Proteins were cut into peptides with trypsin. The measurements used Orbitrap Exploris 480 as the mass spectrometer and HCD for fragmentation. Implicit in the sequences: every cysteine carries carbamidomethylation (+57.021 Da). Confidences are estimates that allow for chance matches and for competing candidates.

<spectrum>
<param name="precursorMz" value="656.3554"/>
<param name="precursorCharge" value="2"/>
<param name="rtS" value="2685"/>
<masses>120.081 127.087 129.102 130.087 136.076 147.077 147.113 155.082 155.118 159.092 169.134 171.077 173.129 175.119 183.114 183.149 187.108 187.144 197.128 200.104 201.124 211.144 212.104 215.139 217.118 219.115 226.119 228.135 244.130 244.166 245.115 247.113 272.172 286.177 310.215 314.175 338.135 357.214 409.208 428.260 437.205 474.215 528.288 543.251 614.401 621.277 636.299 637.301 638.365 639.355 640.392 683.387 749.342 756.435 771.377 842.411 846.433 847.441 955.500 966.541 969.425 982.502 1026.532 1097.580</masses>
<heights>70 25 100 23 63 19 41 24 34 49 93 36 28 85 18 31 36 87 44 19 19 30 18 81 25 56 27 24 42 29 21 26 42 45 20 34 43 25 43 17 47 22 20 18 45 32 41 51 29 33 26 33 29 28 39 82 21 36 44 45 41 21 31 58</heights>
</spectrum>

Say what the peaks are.
y1 at 175.119; y2 at 272.172; y5 at 528.288; y7 at 771.377; y8 at 842.411; y9 at 955.500; y10 at 1026.532; y11 at 1097.580; b2 at 215.139; b3 at 286.177; b4 at 357.214; b2-H2O at 197.128; a2 at 187.144

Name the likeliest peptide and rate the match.
* TLAALADQGQAPR (confidence 99%)